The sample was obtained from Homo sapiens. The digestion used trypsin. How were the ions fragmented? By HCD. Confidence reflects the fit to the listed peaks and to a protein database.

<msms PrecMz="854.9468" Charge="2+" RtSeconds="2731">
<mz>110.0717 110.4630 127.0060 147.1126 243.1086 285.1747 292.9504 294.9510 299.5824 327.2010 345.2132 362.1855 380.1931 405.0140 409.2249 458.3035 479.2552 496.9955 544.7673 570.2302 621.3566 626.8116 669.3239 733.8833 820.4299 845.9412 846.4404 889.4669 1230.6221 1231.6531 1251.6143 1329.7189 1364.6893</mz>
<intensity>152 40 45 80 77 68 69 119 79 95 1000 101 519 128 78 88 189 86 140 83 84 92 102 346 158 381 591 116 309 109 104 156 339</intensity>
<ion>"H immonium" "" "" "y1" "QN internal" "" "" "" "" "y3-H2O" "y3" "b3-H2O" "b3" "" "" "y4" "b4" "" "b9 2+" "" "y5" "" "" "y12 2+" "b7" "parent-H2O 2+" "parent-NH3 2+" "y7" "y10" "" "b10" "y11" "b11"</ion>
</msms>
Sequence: ELHVQNVHMYLPTK (prob. 0.99)
PTMs: none | Share of listed intensity explained: 82% | Cleavages seen: 8 of 13 | Protein's organism: Homo sapiens | Stretches of unproven order: E1-L2, Q5-V7, H8-M9, P12-T13